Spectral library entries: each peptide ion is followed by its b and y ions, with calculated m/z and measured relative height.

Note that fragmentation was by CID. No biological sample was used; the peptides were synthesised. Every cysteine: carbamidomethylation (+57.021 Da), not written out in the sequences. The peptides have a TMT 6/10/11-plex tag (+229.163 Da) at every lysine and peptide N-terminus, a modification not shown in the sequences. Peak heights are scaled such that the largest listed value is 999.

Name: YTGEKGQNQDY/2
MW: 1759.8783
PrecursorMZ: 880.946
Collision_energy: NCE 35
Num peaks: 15
393.234 30 b1
494.281 20 b2
519.305 20 b5++
611.845 50 b7++
668.867 80 b8++
680.345 60 b4
724.290 20 y6
732.896 130 b9++
790.409 999 b10++
1037.603 20 b5
1081.548 50 y7
1094.625 10 b6
1222.683 10 b7
1267.612 30 y9
1368.659 50 y10

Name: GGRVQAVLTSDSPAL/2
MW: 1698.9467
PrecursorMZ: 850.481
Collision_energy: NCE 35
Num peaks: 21
300.192 30 y3
387.224 20 y4
449.277 20 b7++
500.314 10 b3
505.819 40 b8++
556.343 30 b9++
599.383 30 b4
657.372 999 b11++
690.330 10 y7
700.888 160 b12++
727.441 30 b5
749.415 50 b13++
784.933 260 b14++
798.478 30 b6
803.415 20 y8
897.547 80 b7
1010.631 80 b8
1111.678 40 b9
1198.711 20 b10
1313.737 70 b11
1400.770 90 b12

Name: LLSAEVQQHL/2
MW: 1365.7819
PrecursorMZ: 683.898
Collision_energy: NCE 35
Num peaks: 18
269.161 250 y2
343.254 90 b1
377.198 20 y6++
397.219 40 y3
456.338 100 b2
525.278 50 y4
543.370 60 b3
614.407 80 b4
618.351 949 b9++
624.346 160 y5
743.450 579 b5
753.389 30 y6
824.426 40 y7
842.518 460 b6
911.458 70 y8
970.577 549 b7
1024.542 90 y9
1098.636 999 b8

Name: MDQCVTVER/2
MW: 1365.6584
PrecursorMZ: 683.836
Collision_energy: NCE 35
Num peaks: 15
304.162 20 y2
361.211 100 b1
403.230 10 y3
476.238 999 b2
504.278 70 y4
603.346 60 y5
604.296 130 b3
763.377 60 y6
764.327 120 b4
863.395 170 b5
891.435 829 y7
964.443 140 b6
1006.462 150 y8
1063.511 120 b7
1192.554 420 b8

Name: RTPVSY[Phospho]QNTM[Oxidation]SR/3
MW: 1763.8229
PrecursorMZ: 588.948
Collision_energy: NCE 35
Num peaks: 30
175.119 40 y1
193.639 30 b1++
244.163 100 b2++
262.151 120 y2
292.690 20 b3++
312.642 10 y5++
342.224 669 b4++
376.671 130 y6++
386.271 280 b1
409.186 50 y3
487.319 70 b2
498.186 60 y7++
507.255 110 b6++
510.234 160 y4
541.702 999 y8++
571.284 979 b7++
584.372 30 b3
624.277 130 y5
628.305 300 b8++
639.763 90 y10++
678.829 50 b9++
683.440 80 b4
690.287 50 y11++
752.336 180 y6
770.472 20 b5
795.863 110 b11++
995.365 50 y7
1013.502 10 b6
1082.397 170 y8
1278.518 20 y10

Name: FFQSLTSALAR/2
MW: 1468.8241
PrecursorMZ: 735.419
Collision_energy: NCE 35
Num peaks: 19
246.156 40 y2
359.240 50 y3
377.239 529 b1
430.277 80 y4
517.309 120 y5
524.307 390 b2
547.304 90 y10++
618.357 320 y6
652.366 569 b3
739.398 180 b4
818.473 569 y8
852.482 370 b5
946.532 450 y9
953.529 200 b6
1040.561 150 b7
1093.600 999 y10
1111.599 340 b8
1224.683 280 b9
1295.720 260 b10

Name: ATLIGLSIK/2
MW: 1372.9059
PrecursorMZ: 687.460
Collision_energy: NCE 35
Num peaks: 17
301.207 170 b1
373.752 50 y5++
376.276 809 y1
402.255 280 b2
486.836 20 y7++
489.360 370 y2
515.339 629 b3
576.392 450 y3
628.423 719 b4
689.476 10 y4
746.497 999 y5
798.529 310 b6
859.581 430 y6
885.561 320 b7
972.665 170 y7
998.645 190 b8
1073.713 250 y8

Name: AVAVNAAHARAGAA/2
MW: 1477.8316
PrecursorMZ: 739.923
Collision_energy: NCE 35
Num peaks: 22
301.207 380 b1
445.252 160 y5
455.236 10 y10++
471.313 629 b3
504.770 10 y11++
516.289 10 y6
517.801 110 b9++
570.381 20 b4
589.823 30 y13++
595.851 619 b10++
631.370 280 b11++
653.348 360 y7
659.881 320 b12++
684.424 20 b5
695.399 699 b13++
724.385 200 y8
755.461 230 b6
826.498 320 b7
963.557 20 b8
1008.533 999 y11
1034.594 120 b9
1178.639 490 y13

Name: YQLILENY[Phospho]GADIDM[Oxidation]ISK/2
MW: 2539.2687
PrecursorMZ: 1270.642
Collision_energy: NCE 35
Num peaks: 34
376.276 130 y1
393.234 140 b1
463.308 260 y2
521.292 529 b2
569.305 20 y8++
576.392 90 y3
634.376 539 b3
719.330 60 y10++
723.427 420 y4
747.460 999 b4
776.352 60 y11++
838.454 130 y5
840.873 50 y12++
860.544 649 b5
897.415 70 y13++
951.538 460 y6
953.957 200 y14++
989.587 629 b6
1010.499 90 y15++
1066.565 180 y7
1074.528 40 y16++
1103.630 240 b7
1137.602 60 y8
1194.624 380 y9
1346.660 270 b8
1403.681 50 b9
1437.653 110 y10
1474.718 120 b10
1551.696 150 y11
1589.745 350 b11
1702.829 90 b12
1793.823 140 y13
1817.856 270 b13
1906.907 60 y14

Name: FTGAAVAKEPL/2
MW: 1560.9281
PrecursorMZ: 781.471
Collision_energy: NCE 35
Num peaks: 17
377.239 70 b1
478.286 40 b2
535.308 40 b3
602.876 240 b8++
606.345 100 b4
667.398 999 b9++
677.382 210 b5
715.455 130 y4
786.492 50 y5
847.488 70 b7
885.561 80 y6
956.598 80 y7
1027.635 30 y8
1084.656 80 y9
1185.704 110 y10
1204.745 10 b8
1333.788 20 b9